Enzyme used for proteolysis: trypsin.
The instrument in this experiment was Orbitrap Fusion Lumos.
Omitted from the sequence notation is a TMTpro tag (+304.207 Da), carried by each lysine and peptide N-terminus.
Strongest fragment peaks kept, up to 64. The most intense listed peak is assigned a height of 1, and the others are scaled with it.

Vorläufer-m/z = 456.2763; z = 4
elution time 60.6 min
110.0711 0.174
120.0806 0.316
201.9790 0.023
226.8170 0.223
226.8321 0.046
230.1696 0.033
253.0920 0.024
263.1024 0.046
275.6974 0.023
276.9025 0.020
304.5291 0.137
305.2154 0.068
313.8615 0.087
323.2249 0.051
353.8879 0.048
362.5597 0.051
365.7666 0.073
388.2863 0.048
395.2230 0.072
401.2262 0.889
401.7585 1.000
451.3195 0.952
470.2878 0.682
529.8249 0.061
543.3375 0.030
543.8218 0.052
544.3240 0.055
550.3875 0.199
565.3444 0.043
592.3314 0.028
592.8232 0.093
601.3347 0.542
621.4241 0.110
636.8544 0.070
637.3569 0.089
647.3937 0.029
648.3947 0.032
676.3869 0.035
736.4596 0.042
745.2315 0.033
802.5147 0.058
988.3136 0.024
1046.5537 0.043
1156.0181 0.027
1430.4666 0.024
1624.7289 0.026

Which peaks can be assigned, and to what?
451.3195 y1 +K, 550.3875 y2 +V, 275.6974 y2^2, 621.4241 y3 +A, 802.5147 b4, 401.7585 b4^2, 470.2878 b5^2 +H, 313.8615 b5^3, 543.8218 b6^2 +F, 601.3347 b7^2 +D, 401.2262 b7^3, 636.8544 b8^2 +A, 592.3314 b7-18^2, 592.8232 b7-17^2, 253.0920 int(DH), 263.1024 int(FD), 110.0711 Imm-H, 120.0806 Imm-F, 305.2154 cleaved tag, 544.3240 b6^2+i, 637.3569 b8^2+i

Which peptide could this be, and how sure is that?
RILDHFDAVK
Conf.: 99%

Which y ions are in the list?
y1, y2 and y3.

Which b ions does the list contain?
b4, b5, b6, b7 and b8.